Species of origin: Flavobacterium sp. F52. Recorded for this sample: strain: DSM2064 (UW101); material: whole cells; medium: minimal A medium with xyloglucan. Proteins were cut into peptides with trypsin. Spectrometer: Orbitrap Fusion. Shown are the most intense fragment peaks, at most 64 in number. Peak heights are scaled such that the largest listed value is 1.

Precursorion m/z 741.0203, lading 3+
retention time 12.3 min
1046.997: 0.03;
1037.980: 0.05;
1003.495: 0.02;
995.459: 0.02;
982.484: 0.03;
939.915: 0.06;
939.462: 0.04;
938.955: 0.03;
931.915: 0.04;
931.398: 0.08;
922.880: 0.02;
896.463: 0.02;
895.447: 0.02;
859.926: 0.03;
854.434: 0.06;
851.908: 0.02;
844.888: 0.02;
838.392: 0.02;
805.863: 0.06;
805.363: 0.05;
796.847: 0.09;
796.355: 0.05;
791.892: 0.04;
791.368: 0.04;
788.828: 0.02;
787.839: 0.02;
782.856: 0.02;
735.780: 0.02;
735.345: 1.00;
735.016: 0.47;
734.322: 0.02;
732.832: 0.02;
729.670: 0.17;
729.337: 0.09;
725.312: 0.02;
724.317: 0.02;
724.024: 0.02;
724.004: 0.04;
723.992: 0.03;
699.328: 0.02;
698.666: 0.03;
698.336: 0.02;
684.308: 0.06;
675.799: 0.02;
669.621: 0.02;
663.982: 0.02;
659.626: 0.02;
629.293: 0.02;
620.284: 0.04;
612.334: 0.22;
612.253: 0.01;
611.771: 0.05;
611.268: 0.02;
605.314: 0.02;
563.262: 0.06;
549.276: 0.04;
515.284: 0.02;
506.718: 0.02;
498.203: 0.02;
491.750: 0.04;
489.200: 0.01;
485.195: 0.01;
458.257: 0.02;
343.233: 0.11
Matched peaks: 343.233 (y3); 458.257 (y4); 485.195 (b5-H2O); 491.750 (y9²⁺); 498.203 (b9-NH3²⁺); 506.718 (b9²⁺); 515.284 (y5); 563.262 (b10²⁺); 605.314 (y11²⁺); 611.268 (b11-H2O²⁺); 611.771 (b11-NH3²⁺); 612.334 (y6); 620.284 (b11²⁺); 675.799 (b12-NH3²⁺); 684.308 (b12²⁺); 698.336 (y19³⁺); 698.666 (y19³⁺ iso1); 732.832 (b13-NH3²⁺); 735.016 (p-H2O³⁺); 735.345 (p-NH3³⁺); 796.355 (b14-H2O²⁺); 796.847 (b14-NH3²⁺); 805.363 (b14²⁺); 805.863 (b14²⁺ iso1); 844.888 (b15-H2O²⁺); 854.434 (y8); 859.926 (y15²⁺); 895.447 (y16²⁺); 931.398 (b17-NH3²⁺); 938.955 (y17²⁺); 939.462 (y17²⁺ iso1); 939.915 (b17²⁺); 982.484 (y9); 1003.495 (y18²⁺); 1037.980 (b19²⁺); 1046.997 (y19²⁺)
Interpretation: QSESAHKEDINQNQPGDPVK
Confidence: 0.99
PTMs: none
Precursor mass error: -0.7 ppm
Cleavages seen: 14 of 19
Precursor neutral mass: 2220.039 Da
Order not shown by the fragments: H6-D9, N13-Q14, P18-V19